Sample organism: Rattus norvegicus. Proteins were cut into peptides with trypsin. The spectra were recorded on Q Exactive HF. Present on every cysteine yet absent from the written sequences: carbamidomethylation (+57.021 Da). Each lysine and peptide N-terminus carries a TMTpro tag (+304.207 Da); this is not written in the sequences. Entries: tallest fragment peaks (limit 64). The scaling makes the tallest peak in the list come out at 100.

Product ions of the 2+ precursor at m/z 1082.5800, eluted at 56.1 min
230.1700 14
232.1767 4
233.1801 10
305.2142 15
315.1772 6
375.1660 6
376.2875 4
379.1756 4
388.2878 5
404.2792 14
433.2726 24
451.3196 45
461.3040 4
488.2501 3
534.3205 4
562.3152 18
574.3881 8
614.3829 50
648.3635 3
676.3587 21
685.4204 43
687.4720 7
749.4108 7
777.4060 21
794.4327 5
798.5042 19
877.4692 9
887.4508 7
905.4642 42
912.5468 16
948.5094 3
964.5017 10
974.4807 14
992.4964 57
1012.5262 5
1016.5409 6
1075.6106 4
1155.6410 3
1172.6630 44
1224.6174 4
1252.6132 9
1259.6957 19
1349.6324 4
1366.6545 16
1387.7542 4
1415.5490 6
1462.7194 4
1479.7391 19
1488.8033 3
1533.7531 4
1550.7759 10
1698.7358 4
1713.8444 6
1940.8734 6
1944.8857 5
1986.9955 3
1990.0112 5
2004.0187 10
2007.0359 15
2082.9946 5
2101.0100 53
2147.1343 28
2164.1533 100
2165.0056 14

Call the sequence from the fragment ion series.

The precursor ion at m/z 1082.5800 carries charge 2+, so its neutral mass is 2163.145 Da.

We read the y series from the C-terminus, starting from water plus a proton (19.018):
y1 451.3196: +432.3018 = K(+304.21)
y2 614.3829: +163.0633 = Y
y3 685.4204: +71.0375 = A
y4 798.5042: +113.0838 = L/I
y5 912.5468: +114.0426 = N
y6 1075.6106: +163.0638 = Y
y7 1172.6630: +97.0524 = P
y8 1259.6957: +87.0327 = S
y9 1387.7542: +128.0585 = Q
y10 1488.8033: +101.0491 = T
Taking the last y ion from MH+ leaves 675.35 = a gap, left open

b ions read from the N-terminal end; the starting point is a proton (1.007):
b1 433.2726: +432.2653 = Q with the terminal +304.21
b2 562.3152: +129.0426 = E
b3 676.3587: +114.0435 = N
b4 777.4060: +101.0473 = T
b5 905.4642: +128.0582 = Q
b6 992.4964: +87.0322 = S
b8 1252.6132: +260.1168 = maybe L/I + M(+15.99), or P + Y; order not shown
b9 1366.6545: +114.0413 = N
b10 1479.7391: +113.0846 = L/I
b11 1550.7759: +71.0368 = A
b12 1713.8444: +163.0685 = Y
The gap from the last b ion to the whole peptide (MH+, less water) is 432.30, which corresponds to K(+304.21)

Peptide: QENTQSPYNLAYK | calculated mass: 2163.146 Da. These steps cannot tell L from I.

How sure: confident
Annotation: 305.2142 [intact tag], 375.1660 [internal PYN], 433.2726 [b1], 451.3196 [y1], 488.2501 [internal PYNL], 534.3205 [a2], 562.3152 [b2], 614.3829 [y2], 648.3635 [a3], 676.3587 [b3], 685.4204 [y3], 749.4108 [a4], 777.4060 [b4], 798.5042 [y4], 877.4692 [a5], 887.4508 [b5-H2O], 905.4642 [b5], 912.5468 [y5], 964.5017 [a6], 974.4807 [b6-H2O], 992.4964 [b6], 1075.6106 [y6], 1155.6410 [y7-NH3], 1172.6630 [y7], 1224.6174 [a8], 1252.6132 [b8], 1259.6957 [y8], 1349.6324 [b9-NH3], 1366.6545 [b9], 1387.7542 [y9], 1462.7194 [b10-NH3], 1479.7391 [b10], 1488.8033 [y10], 1533.7531 [b11-NH3], 1550.7759 [b11], 1713.8444 [b12], 2164.1533 [prec]